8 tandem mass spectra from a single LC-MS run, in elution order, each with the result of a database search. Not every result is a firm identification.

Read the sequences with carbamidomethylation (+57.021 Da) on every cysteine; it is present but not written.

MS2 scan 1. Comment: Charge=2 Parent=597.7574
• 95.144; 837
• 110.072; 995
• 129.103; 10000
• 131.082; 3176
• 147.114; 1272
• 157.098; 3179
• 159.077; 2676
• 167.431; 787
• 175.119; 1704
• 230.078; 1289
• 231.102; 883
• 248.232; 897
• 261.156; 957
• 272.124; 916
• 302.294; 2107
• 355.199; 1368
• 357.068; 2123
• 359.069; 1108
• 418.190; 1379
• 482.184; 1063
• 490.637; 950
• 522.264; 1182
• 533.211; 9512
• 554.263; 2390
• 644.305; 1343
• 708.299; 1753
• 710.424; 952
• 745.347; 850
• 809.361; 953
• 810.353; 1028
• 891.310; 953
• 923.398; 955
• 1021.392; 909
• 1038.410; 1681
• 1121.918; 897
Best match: GVDNTGM(+15.99)DQNK
Posterior probability: 99%
Marked peaks: 129.103 [a2] | 147.114 [y1] | 157.098 [b2] | 261.156 [y2] | 272.124 [b3] | 644.305 [y6-CH4SO] | 708.299 [y6] | 745.347 [y7-CH4SO] | 809.361 [y7] | 923.398 [y8] | 1021.392 [y9-NH3] | 1038.410 [y9]

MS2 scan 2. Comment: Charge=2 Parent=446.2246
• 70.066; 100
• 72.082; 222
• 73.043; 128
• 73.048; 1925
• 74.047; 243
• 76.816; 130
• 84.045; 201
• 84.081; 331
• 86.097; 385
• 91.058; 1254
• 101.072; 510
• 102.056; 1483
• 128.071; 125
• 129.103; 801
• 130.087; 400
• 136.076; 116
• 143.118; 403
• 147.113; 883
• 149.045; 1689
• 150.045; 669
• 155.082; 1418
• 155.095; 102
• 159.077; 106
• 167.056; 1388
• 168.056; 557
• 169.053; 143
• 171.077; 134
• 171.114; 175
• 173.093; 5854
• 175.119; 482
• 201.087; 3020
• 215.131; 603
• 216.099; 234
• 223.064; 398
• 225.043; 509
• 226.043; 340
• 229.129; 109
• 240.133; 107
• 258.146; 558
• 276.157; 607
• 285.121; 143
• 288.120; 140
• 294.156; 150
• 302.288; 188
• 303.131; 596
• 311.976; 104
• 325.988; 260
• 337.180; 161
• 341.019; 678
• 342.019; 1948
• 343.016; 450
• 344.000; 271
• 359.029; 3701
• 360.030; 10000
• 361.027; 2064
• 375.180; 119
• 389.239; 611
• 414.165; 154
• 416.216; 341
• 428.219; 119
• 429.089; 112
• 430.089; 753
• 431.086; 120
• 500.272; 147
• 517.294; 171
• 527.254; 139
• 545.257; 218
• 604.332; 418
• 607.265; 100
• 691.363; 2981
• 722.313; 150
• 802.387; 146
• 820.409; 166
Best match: AESSQLEK
Posterior probability: 99%
Marked peaks: 84.045 [imm(E-H2O)] | 84.081 [imm(K-NH3)] | 86.097 [imm(L/I)] | 101.072 [imm(Q)] | 102.056 [imm(E)] | 129.103 [y1-H2O] | 130.087 [y1-NH3] | 147.113 [y1] | 173.093 [a2] | 201.087 [b2] | 258.146 [y2-H2O] | 276.157 [y2] | 285.121 [int. SSQ-H2O] | 288.120 [b3] | 294.156 [y5-NH3++] | 303.131 [int. SSQ] | 337.180 [y6-H2O++] | 389.239 [y3] | 416.216 [int. SSQL] | 500.272 [y4-NH3] | 517.294 [y4] | 604.332 [y5] | 691.363 [y6] | 820.409 [y7]

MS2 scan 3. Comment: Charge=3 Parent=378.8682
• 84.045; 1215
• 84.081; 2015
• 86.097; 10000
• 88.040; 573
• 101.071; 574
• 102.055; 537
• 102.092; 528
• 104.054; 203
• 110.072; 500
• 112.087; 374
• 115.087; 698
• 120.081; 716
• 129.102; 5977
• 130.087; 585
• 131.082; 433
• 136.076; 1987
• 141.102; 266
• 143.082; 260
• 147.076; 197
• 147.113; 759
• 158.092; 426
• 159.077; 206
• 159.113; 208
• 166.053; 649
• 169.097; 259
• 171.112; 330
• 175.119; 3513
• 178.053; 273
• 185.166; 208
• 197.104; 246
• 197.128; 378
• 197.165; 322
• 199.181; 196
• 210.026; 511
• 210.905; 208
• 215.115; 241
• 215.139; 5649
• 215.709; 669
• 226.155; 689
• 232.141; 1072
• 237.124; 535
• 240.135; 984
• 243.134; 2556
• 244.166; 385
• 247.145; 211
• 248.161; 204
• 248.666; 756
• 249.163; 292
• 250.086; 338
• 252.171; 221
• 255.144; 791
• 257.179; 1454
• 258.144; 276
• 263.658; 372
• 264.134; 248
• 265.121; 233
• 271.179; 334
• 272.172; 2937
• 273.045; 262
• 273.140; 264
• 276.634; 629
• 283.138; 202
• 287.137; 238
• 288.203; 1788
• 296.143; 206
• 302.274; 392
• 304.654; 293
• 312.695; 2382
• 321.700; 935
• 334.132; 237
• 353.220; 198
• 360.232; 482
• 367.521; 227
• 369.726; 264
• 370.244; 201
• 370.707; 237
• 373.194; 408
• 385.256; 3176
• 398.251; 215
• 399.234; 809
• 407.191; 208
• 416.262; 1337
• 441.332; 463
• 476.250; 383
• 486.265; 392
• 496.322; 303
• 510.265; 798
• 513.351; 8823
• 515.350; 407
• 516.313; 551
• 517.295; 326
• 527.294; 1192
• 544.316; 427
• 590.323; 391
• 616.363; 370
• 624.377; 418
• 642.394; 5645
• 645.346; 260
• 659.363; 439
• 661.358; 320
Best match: PKYSDQQLR
Posterior probability: 98%
Marked peaks: 84.045 [imm(Q-NH3)] | 84.081 [imm(K-NH3)] | 86.097 [imm(L/I)] | 88.040 [imm(D)] | 101.071 [imm(Q)] | 112.087 [imm(R-NH3)] | 136.076 [imm(Y)] | 158.092 [y1-NH3] | 175.119 [y1] | 226.155 [b2] | 271.179 [y2-NH3] | 287.137 [b5-H2O++] | 288.203 [y2] | 296.143 [b5++] | 373.194 [precursor-NH3+++] | 398.251 [y3-H2O] | 399.234 [y3-NH3] | 416.262 [y3] | 476.250 [b4] | 510.265 [y8-H2O++] | 527.294 [y4-NH3] | 544.316 [y4]

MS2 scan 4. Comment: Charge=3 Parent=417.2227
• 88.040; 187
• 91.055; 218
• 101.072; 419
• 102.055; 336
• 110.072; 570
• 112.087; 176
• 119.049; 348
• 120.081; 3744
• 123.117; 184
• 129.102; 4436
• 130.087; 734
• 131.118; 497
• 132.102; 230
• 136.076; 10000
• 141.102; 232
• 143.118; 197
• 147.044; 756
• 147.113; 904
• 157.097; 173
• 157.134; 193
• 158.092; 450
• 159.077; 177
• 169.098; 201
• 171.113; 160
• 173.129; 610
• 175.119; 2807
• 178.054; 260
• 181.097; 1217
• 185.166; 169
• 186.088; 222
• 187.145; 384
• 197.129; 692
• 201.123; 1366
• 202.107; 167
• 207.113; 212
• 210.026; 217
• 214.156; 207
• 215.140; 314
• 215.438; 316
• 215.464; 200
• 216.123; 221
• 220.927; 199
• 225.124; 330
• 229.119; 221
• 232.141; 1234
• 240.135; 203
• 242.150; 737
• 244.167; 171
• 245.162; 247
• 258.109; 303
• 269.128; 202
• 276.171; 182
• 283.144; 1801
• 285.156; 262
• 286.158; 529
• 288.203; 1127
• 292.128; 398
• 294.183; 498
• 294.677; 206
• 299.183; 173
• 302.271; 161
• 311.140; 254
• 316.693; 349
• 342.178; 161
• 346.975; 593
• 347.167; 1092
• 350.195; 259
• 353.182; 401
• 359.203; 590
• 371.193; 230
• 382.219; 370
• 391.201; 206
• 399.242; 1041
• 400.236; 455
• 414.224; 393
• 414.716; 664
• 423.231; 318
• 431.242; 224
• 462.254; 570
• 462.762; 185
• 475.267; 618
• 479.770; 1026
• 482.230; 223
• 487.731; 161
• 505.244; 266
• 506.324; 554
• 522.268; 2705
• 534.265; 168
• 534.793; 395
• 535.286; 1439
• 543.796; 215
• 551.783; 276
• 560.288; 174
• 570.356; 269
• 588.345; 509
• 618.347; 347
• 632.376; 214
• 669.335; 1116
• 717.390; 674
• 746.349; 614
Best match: YQLQEIKN(+0.98)GR
Posterior probability: 99%
Marked peaks: 101.072 [imm(Q)] | 102.055 [imm(E)] | 112.087 [imm(R-NH3)] | 136.076 [imm(Y)] | 158.092 [y1-NH3] | 175.119 [y1] | 232.141 [y2] | 292.128 [b2] | 294.677 [y5++] | 347.167 [y3] | 350.195 [y6-H2O++] | 353.182 [int. LQE-H2O] | 359.203 [y6++] | 371.193 [int. LQE] | 414.224 [y7-H2O++] | 414.716 [y7-NH3++] | 423.231 [y7++] | 475.267 [y4] | 479.770 [y8++] | 534.793 [y9-H2O++] | 535.286 [y9-NH3++] | 543.796 [y9++] | 588.345 [y5] | 717.390 [y6]

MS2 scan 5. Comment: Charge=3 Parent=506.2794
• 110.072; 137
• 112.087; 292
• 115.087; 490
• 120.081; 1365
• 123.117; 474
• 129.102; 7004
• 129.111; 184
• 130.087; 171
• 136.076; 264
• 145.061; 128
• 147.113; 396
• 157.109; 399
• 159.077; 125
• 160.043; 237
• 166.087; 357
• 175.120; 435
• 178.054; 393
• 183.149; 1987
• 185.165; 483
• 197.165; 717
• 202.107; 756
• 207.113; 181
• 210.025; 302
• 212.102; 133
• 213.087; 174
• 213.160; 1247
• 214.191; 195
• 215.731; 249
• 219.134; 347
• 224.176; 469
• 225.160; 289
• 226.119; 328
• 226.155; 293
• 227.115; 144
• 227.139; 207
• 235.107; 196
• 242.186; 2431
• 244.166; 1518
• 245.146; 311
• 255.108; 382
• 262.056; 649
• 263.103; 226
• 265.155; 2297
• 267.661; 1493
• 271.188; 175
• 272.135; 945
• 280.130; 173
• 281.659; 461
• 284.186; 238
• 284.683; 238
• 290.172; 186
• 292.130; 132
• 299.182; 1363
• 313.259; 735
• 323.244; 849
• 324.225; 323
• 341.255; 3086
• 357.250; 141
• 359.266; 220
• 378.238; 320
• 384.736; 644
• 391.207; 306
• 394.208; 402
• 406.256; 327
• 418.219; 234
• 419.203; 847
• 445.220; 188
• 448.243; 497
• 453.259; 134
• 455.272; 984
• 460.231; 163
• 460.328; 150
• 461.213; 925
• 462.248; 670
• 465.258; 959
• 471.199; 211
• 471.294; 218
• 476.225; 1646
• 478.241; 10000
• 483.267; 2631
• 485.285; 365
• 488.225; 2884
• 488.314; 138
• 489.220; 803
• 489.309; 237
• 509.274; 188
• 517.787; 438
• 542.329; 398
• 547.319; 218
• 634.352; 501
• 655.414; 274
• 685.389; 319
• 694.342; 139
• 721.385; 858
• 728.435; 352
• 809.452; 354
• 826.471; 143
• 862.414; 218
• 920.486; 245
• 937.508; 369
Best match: RAAPSPQGN(-17.03)IANLPK
Posterior probability: 55%
Could also be: RAAPSPQ(-17.03)GNIANLPK (prob. 20%)
Marked peaks (first sequence): 112.087 [imm(R-NH3)] | 129.102 [y1-H2O] | 129.111 [a1] | 130.087 [y1-NH3] | 147.113 [y1] | 226.155 [y2-H2O] | 227.139 [y2-NH3] | 244.166 [y2] | 271.188 [a3] | 281.659 [b6-H2O++] | 299.182 [b3] | 357.250 [y3] | 455.272 [a5] | 465.258 [b5-H2O] | 471.294 [y4] | 483.267 [b5] | 509.274 [y10-NH3++] | 517.787 [y10++] | 542.329 [y5] | 655.414 [y6] | 809.452 [y8] | 862.414 [b9] | 920.486 [y9-NH3] | 937.508 [y9]

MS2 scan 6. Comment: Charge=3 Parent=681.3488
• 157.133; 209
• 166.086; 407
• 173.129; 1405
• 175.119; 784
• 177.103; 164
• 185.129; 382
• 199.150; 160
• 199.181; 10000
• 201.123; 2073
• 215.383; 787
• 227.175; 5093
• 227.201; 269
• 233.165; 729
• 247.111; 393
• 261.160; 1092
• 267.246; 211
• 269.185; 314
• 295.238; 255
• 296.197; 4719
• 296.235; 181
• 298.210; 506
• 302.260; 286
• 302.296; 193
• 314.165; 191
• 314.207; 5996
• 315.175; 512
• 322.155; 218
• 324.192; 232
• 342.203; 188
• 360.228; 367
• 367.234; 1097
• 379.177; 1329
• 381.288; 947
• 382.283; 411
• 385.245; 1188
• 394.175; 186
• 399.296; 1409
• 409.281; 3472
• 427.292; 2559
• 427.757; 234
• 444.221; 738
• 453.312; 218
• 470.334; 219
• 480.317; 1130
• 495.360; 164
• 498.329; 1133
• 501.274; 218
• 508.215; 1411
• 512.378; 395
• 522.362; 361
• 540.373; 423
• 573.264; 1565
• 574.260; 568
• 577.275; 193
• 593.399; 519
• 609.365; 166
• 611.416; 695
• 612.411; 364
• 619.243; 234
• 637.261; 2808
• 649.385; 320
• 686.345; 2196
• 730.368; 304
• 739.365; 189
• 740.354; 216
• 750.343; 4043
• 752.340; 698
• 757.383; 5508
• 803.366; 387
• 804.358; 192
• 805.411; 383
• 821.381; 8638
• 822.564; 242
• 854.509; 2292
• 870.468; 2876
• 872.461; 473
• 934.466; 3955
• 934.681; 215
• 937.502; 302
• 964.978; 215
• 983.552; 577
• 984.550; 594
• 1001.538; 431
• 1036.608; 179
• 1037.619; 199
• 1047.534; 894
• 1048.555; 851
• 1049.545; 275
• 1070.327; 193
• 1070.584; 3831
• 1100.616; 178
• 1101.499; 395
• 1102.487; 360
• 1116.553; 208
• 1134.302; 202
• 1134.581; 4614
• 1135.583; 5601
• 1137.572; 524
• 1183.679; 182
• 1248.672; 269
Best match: no reliable match

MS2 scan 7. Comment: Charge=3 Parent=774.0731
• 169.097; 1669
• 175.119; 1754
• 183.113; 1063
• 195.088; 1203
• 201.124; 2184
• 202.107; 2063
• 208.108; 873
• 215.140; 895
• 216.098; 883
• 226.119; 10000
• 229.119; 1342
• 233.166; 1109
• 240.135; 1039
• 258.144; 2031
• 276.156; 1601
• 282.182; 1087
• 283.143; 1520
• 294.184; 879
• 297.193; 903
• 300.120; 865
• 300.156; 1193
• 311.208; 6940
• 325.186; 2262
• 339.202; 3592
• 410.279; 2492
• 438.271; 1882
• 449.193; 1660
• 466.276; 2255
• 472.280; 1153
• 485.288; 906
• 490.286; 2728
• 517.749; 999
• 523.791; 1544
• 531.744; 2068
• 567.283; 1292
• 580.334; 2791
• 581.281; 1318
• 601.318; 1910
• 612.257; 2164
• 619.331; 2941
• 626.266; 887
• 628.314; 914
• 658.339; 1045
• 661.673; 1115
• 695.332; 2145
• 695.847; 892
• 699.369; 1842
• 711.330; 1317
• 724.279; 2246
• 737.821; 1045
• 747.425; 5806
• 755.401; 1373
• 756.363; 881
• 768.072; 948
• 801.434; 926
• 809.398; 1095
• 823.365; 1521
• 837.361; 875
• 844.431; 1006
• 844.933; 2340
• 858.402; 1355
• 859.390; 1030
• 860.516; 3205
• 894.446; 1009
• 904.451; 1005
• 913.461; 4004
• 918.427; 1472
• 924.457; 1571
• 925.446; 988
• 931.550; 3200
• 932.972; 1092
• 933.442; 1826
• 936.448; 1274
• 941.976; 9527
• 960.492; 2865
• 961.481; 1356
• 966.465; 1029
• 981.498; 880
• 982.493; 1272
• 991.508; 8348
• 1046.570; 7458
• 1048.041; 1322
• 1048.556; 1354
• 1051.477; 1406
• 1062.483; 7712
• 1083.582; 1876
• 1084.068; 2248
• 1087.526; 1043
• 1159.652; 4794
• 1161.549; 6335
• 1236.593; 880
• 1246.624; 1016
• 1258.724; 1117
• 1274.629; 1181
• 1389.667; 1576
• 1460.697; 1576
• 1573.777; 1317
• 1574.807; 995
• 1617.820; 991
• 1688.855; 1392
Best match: GPAIVGHADDEVLDAIKETLEK
Posterior probability: 99%
Marked peaks: 169.097 [int. PA] | 195.088 [int. GH] | 201.124 [int. EV-CO] | 208.108 [b3-H2O] | 215.140 [int. TL] | 226.119 [b3] | 229.119 [int. EV] | 258.144 [y2-H2O] | 276.156 [y2] | 282.182 [int. PAI] | 300.156 [int. LDA] | 311.208 [a4] | 339.202 [b4] | 410.279 [a5] | 438.271 [b5] | 466.276 [y8++] | 472.280 [y4-H2O] | 490.286 [y4] | 523.791 [y9++] | 531.744 [b11++] | 580.334 [y10++] | 581.281 [b12++] | 601.318 [y5-H2O] | 619.331 [y5] | 695.332 [b14++] | 747.425 [y6] | 768.072 [precursor-H2O+++] | 844.933 [y15++] | 860.516 [y7] | 904.451 [y16-H2O++] | 913.461 [y16++] | 931.550 [y8] | 932.972 [y17-H2O++] | 933.442 [b10] | 941.976 [y17++] | 982.493 [y18-H2O++] | 991.508 [y18++] | 1046.570 [y9] | 1048.041 [y19++] | 1062.483 [b11] | 1083.582 [y20++] | 1159.652 [y10] | 1161.549 [b12] | 1258.724 [y11] | 1274.629 [b13] | 1389.667 [b14] | 1460.697 [b15] | 1573.777 [b16] | 1617.820 [y14] | 1688.855 [y15]

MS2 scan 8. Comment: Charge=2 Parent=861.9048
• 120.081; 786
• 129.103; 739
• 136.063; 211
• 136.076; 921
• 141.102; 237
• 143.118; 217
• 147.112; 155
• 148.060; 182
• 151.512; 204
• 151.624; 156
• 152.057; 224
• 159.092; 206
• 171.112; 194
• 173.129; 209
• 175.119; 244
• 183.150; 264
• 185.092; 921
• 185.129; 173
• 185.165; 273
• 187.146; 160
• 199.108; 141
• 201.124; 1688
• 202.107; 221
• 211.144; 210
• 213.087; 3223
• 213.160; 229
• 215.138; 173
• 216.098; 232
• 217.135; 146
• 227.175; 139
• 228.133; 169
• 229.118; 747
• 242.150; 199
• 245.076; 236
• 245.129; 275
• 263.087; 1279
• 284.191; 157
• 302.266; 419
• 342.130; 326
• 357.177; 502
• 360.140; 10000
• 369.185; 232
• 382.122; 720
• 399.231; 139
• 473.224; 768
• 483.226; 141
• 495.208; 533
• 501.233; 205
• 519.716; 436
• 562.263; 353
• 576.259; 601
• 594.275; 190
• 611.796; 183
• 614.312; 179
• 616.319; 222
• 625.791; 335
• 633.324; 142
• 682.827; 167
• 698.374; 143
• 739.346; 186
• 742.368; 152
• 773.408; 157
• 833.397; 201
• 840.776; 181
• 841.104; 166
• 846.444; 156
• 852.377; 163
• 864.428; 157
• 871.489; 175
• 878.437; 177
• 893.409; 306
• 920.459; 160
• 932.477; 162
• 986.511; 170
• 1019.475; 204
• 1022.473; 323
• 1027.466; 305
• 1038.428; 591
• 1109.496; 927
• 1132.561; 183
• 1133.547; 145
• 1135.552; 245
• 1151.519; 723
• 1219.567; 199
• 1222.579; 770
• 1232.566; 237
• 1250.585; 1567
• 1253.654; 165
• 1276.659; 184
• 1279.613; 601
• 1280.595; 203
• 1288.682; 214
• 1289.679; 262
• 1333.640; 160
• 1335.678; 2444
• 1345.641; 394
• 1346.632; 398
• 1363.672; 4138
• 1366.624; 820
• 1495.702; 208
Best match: DIQSGISEGEIVIPDE with a sodium ion in place of a proton (+21.982 Da) (unlocalised)
Posterior probability: 90%
Marked peaks: 143.118 [int. GI-CO] | 148.060 [y1] | 171.112 [int. GI] | 183.150 [int. IP-CO] | 185.092 [int. PD-CO] | 185.165 [int. IV-CO] | 201.124 [a2] | 211.144 [int. IP] | 213.087 [int. PD] | 213.160 [int. IV] | 216.098 [int. QS] | 229.118 [b2] | 242.150 [int. IQ] | 245.076 [y2-H2O] | 263.087 [y2] | 342.130 [y3-H2O] | 357.177 [b3] | 360.140 [y3] | 473.224 [y4] | 501.233 [b5] | 614.312 [b6] | 1022.473 [y9] | 1038.428 [b10] | 1109.496 [y10] | 1151.519 [b11] | 1222.579 [y11] | 1232.566 [b12-H2O] | 1250.585 [b12] | 1279.613 [y12] | 1335.678 [a13] | 1346.632 [b13-NH3] | 1363.672 [b13] | 1366.624 [y13]

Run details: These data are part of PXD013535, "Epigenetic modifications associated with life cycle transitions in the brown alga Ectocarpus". The sample originates from Ectocarpus siliculosus. The study surveys histone post-translational modifications in the brown alga Ectocarpus by mass spectrometry of gel-purified histones. It combines this census with ChIP-seq and RNA-seq of sporophyte and gametophyte generations to relate histone marks to generation-biased gene expression. The deposited runs are identification runs. Proteolysis was carried out with trypsin. Data were collected with HCD fragmentation on Q Exactive HF-X.